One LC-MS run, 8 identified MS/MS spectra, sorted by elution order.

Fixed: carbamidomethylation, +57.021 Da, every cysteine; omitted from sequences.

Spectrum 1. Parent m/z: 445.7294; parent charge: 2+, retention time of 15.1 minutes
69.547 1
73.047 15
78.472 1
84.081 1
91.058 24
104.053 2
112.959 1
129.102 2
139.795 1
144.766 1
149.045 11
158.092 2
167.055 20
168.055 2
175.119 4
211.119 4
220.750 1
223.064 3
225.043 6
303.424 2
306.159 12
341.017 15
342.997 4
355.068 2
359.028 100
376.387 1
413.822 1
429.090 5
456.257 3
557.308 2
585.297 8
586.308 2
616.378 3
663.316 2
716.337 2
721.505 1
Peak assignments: y2 306.16, b5 585.30, y1 175.12, b2-NH3 211.12, b4 456.26, a5 557.31, y1-NH3 158.09, y5 663.32, b6 716.34, immonium M 104.05
Proposed peptide: ARVEEMR
Reliability: probable
PTMs: none
Calculated mass: 889.4440 Da
Matched intensity: 15%
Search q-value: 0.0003

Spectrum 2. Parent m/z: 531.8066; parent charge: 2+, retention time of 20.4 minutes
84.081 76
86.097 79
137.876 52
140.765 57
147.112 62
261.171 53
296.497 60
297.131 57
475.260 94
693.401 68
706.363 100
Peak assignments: b8 706.36, y10++ 475.26, immonium L/I 86.10, immonium K-NH3 84.08, y6 693.40, y1 147.11
Proposed peptide: LGGAAHAQPIK
Reliability: probable
PTMs: none
Calculated mass: 1061.5982 Da
Matched intensity: 63%
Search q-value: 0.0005

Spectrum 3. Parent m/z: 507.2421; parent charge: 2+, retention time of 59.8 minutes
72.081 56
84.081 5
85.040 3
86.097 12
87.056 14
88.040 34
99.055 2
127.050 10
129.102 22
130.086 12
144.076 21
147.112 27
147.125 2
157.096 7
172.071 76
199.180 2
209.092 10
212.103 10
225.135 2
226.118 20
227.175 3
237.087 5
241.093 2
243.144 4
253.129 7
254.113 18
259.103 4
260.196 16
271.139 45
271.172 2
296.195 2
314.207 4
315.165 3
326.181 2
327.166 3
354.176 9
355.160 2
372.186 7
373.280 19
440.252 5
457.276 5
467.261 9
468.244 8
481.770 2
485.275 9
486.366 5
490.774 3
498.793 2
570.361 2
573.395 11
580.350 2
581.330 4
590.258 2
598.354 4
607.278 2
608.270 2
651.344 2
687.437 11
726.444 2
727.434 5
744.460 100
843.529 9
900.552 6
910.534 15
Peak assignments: y1 147.11, y1-H2O 129.10, y2 260.20, y1-NH3 130.09, immonium L/I 86.10, a2 157.10, immonium K-NH3 84.08
Proposed peptide: SPMYSGMIK
Reliability: probable
PTMs: none
Calculated mass: 1012.4722 Da
Matched intensity: 14%
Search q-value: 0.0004
Likely also present: NGVGNSILIK (2+), giving b2 172.07, b3 271.14, y3 373.28, y4 486.37, y5 573.40, y6 687.44, y7 744.46, y8 843.53, y9 900.55

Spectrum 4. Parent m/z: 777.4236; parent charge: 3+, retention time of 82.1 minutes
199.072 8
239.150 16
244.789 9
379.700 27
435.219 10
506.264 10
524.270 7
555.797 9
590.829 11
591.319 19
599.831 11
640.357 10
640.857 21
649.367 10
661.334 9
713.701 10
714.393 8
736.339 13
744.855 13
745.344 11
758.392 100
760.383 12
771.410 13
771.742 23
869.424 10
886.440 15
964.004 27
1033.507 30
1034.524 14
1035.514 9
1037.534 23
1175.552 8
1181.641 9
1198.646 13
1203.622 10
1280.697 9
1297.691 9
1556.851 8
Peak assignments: y6 758.39, y8 1033.51, y6++ 379.70, y16++ 964.00, y17++ 1037.53, p-NH3+++ 771.74, b11-NH3++ 640.86, b10-NH3++ 591.32, b2-H2O 239.15, y7 886.44, p-H2O+++ 771.41, b10 1198.65, b10++ 599.83, b10-H2O++ 590.83, y10 1203.62, b11++ 649.37, y7-NH3++ 435.22, y4-H2O 506.26, b11-H2O++ 640.36, y7-NH3 869.42, b11 1297.69, b10-NH3 1181.64, b9-NH3++ 555.80, b11-NH3 1280.70, y5 661.33, b12-NH3++ 714.39, y4 524.27
Proposed peptide: QKFPEREIVAVFQPHTFTR
Reliability: probable
PTMs: none
Calculated mass: 2329.2331 Da
Matched intensity: 80%
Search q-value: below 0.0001

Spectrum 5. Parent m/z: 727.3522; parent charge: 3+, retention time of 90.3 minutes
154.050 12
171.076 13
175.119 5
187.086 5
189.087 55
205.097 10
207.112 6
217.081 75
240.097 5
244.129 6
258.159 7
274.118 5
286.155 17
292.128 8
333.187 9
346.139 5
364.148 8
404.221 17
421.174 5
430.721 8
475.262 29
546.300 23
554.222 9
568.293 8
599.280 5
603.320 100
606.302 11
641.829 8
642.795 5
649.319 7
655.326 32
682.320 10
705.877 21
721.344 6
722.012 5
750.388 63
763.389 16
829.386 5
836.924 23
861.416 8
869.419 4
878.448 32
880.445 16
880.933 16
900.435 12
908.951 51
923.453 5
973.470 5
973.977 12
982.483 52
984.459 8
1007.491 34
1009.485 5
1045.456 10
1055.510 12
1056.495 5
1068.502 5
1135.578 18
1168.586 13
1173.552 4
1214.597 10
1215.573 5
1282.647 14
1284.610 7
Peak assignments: y7 603.32, b2 217.08, y8 750.39, a2 189.09, y18++ 982.48, y17++ 908.95, y10 1007.49, y18+++ 655.33, y9 878.45, y5 475.26, y6 546.30, y15++ 836.92, y13++ 705.88, y11 1135.58, y4 404.22, y14++ 763.39, y16++ 880.45, y12 1282.65, y17-NH3++ 900.44, y18-NH3++ 973.98, y17+++ 606.30, b9 1045.46, int FG 205.10, y3 333.19, int FGS 292.13, b3 364.15, y9-NH3 861.42, y11++ 568.29, y12++ 641.83, y9-H2O++ 430.72, int DK 244.13, p-H2O+++ 721.34, y18-H2O++ 973.47, int FGS-H2O 274.12, b4 421.17, y1 175.12, b3-H2O 346.14, b11-H2O++ 642.80, b10 1173.55
Proposed peptide: SEFGSFDKFKEQFGAAATGR
Reliability: secure
PTMs: none
Calculated mass: 2179.0334 Da
Matched intensity: 81%
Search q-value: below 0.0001

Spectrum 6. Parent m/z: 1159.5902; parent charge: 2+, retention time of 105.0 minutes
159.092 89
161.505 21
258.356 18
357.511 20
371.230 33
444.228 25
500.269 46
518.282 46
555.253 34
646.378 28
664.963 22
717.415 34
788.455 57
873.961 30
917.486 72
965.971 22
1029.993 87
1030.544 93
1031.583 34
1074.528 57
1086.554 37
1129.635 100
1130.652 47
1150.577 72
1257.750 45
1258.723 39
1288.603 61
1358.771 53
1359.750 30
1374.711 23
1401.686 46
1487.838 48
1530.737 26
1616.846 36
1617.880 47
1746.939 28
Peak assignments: y10 1129.64, immonium W 159.09, b18++ 1029.99, y8 917.49, p-H2O++ 1150.58, b11 1288.60, y18++ 1074.53, y7 788.46, y12 1358.77, y13 1487.84, b12 1401.69, y4 518.28, y4-H2O 500.27, y11 1257.75, b19++ 1086.55, y14 1616.85, y6 717.42, b5-H2O 555.25, y3-H2O 371.23, y5 646.38, b13 1530.74, b4 444.23
Proposed peptide: GLWSEEEETKVIEAAKEEIK
Reliability: secure
PTMs: none
Calculated mass: 2317.1689 Da
Matched intensity: 70%
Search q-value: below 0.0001

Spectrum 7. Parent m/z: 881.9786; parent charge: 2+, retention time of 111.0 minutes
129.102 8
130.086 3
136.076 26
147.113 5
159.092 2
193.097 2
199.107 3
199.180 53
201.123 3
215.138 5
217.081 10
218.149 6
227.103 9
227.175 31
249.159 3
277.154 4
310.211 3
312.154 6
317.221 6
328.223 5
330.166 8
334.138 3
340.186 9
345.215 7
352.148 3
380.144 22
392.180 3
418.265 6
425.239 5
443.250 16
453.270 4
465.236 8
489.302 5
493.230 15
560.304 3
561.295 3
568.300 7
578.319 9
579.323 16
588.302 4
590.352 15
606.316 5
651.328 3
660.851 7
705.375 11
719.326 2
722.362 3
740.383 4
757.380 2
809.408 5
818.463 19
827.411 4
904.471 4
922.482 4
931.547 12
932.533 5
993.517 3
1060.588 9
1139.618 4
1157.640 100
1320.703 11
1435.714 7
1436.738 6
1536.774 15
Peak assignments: y11 1157.64, a2 199.18, b2 227.18, immonium Y 136.08, int TDY 380.14, y8 818.46, y11++ 579.32, b4 443.25, y14 1536.77, int ITDY 493.23, y6 590.35, y9 931.55, y12 1320.70, y7 705.38, int TD 217.08, int PE 227.10, int PEI 340.19, y10 1060.59, a5 578.32, y1-H2O 129.10, int ITD 330.17, int PEILD 568.30, y12++ 660.85, y2 218.15, y4 418.27, int ITD-H2O 312.15, y5 489.30, b5 606.32, int IT 215.14, y1 147.11, b4-H2O 425.24, b3 328.22, int PEIL 453.27, b5-H2O 588.30, int PE-CO 199.11, y2-NH3 201.12, y1-NH3 130.09, b3-H2O 310.21
Proposed peptide: LITDYPEILDTASIAK
Reliability: secure
PTMs: none
Calculated mass: 1761.9400 Da
Matched intensity: 83%
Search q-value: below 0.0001

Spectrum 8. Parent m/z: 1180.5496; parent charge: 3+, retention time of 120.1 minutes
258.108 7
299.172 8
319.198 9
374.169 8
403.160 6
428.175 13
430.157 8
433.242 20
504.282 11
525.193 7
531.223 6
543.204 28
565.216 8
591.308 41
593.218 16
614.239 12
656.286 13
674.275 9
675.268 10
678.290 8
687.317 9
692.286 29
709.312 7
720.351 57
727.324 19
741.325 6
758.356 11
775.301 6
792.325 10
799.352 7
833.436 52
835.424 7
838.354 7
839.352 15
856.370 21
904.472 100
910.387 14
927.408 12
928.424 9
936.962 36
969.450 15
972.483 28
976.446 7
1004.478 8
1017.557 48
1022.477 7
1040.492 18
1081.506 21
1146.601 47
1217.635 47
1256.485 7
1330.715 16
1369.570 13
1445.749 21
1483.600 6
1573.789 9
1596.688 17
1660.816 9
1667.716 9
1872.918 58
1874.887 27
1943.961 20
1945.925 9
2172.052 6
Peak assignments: y9 904.47, y18 1872.92, y7 720.35, y8 833.44, y10 1017.56, y11 1146.60, y12 1217.64, y6 591.31, y18++ 936.96, b6 692.29, y19++ 972.48, int PDSQD 543.20, y14 1445.75, y4 433.24, y19 1943.96, b14 1596.69, b5 593.22, y13 1330.72, b7 839.35, b8 910.39, b12 1369.57, int PDSQ 428.18, int PDSQDL 656.29, y5 504.28, b6-NH3 675.27, b15 1667.72, y3 319.20, y15 1573.79, y16 1660.82, b6-H2O 674.28, int AIN 299.17, int SANT 374.17, b4 430.16, b11 1256.49, int EQ 258.11, b13 1483.60
Proposed peptide: GDEQYVFADCAINIAPDSQDLAEIAIESANTAK
Reliability: secure
PTMs: only the fixed ones
Calculated mass: 3538.6410 Da
Matched intensity: 74%
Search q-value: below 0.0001

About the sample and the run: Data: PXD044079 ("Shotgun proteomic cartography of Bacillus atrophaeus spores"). Species sampled: Bacillus atrophaeus ATCC 9372. Sample conditions: strain: ATCC 9372; material: spores; extract: SDS-PAGE single band, trypsin digest. The proteins were cleaved with trypsin. The instrument was Q Exactive HF.